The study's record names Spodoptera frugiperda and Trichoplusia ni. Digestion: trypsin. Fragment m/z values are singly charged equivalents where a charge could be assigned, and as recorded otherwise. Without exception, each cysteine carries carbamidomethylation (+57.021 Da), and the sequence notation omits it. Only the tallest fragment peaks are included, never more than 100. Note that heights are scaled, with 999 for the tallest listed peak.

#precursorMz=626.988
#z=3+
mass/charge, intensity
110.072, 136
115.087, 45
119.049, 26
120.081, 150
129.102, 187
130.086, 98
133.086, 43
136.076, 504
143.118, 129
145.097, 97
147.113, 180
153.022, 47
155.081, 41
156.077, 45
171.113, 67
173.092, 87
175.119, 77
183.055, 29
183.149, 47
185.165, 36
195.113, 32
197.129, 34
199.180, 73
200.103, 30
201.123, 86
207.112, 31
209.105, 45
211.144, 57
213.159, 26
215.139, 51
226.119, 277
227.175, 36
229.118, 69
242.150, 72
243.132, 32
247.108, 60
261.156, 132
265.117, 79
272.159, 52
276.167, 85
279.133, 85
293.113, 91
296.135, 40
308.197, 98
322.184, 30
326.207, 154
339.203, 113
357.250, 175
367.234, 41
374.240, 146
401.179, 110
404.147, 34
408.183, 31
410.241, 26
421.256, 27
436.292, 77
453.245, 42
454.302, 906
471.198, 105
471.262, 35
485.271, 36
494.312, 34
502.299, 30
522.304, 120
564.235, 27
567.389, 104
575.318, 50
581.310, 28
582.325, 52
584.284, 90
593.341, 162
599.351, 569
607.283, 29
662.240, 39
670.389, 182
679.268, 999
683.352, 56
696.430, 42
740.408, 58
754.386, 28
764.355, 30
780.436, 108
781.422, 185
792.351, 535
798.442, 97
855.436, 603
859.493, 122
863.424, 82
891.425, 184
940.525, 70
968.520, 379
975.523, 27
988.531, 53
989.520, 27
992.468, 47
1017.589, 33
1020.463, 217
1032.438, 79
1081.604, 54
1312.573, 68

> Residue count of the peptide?
Peptide length = 15 residues.

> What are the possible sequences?
REDYDIVEYELPPLK (prob. 0.99)

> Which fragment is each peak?
129.102 (y1-H2O), 130.086 (y1-NH3), 136.076 (Y immonium), 147.113 (y1), 308.197 (internal LPP), 357.250 (y3), 401.179 (b3), 436.292 (y4-H2O), 454.302 (y4), 564.235 (b4), 567.389 (y5), 662.240 (b5-NH3), 679.268 (b5), 696.430 (y6), 764.355 (a6), 792.351 (b6), 859.493 (y7), 863.424 (a7), 891.425 (b7), 988.531 (y8), 992.468 (a8), 1020.463 (b8), 1312.573 (b10)

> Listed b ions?
b3, b4, b5, b6, b7, b8 and b10.

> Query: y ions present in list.
y1, y3, y4, y5, y6, y7 and y8.

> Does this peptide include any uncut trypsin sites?
1 missed: after R1.